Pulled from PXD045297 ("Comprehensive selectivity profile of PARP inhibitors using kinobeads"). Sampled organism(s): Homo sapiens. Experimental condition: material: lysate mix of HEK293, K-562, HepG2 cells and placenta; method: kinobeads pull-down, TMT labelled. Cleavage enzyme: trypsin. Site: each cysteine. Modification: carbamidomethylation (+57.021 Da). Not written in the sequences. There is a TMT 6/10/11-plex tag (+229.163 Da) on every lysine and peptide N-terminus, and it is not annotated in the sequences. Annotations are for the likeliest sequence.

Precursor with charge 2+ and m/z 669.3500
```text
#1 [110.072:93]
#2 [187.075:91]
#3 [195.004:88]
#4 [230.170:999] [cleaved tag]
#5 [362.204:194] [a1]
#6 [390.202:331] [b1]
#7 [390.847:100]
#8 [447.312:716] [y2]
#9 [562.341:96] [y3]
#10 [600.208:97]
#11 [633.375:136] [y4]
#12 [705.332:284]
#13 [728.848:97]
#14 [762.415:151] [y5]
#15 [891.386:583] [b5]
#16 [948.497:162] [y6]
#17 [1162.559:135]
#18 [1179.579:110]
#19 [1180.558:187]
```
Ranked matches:
  CWEADAK | 0.99
Mods: only the fixed ones | Backbone bonds with an ion: 5 of 6 | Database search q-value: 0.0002 | Protein's organism: Homo sapiens | Precursor neutral mass: 1336.685 Da